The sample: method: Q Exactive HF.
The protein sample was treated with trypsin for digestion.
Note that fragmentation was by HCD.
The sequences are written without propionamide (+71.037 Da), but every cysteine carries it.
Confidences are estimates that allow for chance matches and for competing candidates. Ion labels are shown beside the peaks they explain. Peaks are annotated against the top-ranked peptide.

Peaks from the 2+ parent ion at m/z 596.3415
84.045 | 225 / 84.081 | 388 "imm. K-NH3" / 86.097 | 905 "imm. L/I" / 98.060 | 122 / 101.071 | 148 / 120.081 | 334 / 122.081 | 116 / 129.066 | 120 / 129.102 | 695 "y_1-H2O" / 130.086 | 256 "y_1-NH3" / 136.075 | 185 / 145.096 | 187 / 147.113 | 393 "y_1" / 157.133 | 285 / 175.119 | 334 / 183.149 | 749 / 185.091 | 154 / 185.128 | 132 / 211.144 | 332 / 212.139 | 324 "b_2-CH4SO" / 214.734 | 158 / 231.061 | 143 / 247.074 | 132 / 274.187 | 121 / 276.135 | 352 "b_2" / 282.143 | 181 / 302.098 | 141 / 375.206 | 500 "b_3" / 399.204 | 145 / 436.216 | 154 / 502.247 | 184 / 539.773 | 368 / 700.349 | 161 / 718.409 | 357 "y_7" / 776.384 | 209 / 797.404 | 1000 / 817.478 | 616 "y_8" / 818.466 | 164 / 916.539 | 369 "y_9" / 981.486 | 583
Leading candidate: M(ox)KVVSSIGNLK
Confidence: 0.90
PTMs: oxidation on M1
Chemical formula: C51H94N14O16S
Calculated mass: 1190.6693 Da
Share of listed intensity explained: 42%
Source protein: Ribosomal protein (rpl36, G9FI78)
Measured neutral mass: 1190.668 Da
Stretches of unproven order: M1-K2, S5-L10